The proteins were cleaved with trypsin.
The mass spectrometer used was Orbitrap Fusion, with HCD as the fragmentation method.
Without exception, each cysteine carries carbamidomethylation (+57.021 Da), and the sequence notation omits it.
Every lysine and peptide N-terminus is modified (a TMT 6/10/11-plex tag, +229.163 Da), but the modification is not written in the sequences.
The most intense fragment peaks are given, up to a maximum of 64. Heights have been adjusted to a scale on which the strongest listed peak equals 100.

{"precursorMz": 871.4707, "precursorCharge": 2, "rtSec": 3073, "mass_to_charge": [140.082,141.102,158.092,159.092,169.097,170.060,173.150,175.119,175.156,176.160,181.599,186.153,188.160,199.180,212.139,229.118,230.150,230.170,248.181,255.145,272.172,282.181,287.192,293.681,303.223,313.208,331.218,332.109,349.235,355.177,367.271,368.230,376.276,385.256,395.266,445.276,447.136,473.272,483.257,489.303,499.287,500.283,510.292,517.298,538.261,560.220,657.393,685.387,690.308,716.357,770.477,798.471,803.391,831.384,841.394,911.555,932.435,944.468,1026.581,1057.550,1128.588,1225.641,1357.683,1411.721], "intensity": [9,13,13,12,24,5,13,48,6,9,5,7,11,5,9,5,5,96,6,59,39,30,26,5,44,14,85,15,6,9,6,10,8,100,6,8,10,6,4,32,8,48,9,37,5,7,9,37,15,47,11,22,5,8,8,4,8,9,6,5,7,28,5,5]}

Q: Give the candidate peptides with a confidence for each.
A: {"TWPAIIDTDDLPR": 0.99}

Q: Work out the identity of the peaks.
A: int(PA-CO) 141.10, y1-NH3 158.09, imm(W) 159.09, int(PA) 169.10, y1 175.12, int(ID) 229.12, cleaved tag 230.17, y2-NH3 255.15, y2 272.17, int(PAI) 282.18, a1 303.22, b1 331.22, int(DTD) 332.11, int(WPA) 355.18, y3-NH3 368.23, y3 385.26, int(PAII) 395.27, int(DTDD) 447.14, y4-NH3 483.26, a2 489.30, b2-H2O 499.29, y4 500.28, int(PAIID) 510.29, b2 517.30, a4 657.39, b4 685.39, y6 716.36, a5 770.48, b5 798.47, y7 831.38, b6 911.56, y8 944.47, b7 1026.58, y9 1057.55, y10 1128.59, y11 1225.64, b10 1357.68, y12 1411.72

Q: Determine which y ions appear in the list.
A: y1, y2, y3, y4, y6, y7, y8, y9, y10, y11 and y12.

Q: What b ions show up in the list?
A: b1, b2, b4, b5, b6, b7 and b10.